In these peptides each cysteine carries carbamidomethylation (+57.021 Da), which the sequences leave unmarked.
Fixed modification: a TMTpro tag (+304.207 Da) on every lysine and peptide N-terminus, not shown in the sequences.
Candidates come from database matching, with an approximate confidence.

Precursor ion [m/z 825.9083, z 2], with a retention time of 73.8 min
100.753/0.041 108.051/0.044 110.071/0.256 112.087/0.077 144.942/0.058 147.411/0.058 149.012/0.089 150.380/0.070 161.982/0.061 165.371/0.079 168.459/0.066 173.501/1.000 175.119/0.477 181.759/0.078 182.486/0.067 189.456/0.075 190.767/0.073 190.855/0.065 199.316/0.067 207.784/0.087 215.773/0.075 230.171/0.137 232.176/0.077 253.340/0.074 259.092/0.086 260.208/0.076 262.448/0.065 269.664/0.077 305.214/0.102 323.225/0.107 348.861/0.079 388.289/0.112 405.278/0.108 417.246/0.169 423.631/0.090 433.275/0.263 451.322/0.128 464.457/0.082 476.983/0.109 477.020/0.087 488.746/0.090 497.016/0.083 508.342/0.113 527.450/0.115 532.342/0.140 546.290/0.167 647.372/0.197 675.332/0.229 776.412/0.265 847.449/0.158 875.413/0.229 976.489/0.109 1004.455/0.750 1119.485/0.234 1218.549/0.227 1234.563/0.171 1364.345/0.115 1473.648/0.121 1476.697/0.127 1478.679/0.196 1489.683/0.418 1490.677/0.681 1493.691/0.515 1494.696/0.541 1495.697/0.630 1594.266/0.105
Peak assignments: 175.119 y1, 417.246 y3, 546.290 y4, 675.332 y5, 875.413 y7, 1004.455 y8, 1119.485 y9, 1218.549 y10, 433.275 b1, 532.342 b2, 647.372 b3, 776.412 b4, 847.449 b5, 976.489 b6, 1476.697 b10, 405.278 a1, 112.087 immonium R-NH3, 305.214 cleaved tag
What it could be:
1. QVDEAEEEIER | 99%
PTMs: only the fixed ones
Precursor error: -2.9 ppm
Explained intensity: 34%
Bonds covered: 9 of 10
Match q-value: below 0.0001
Protein's organism: Mus musculus

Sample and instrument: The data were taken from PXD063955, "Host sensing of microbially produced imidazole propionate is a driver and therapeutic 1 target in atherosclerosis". Sample organism: Mus musculus. Digestion was done with trypsin. Spectra were acquired by HCD fragmentation; the instrument was Orbitrap Fusion.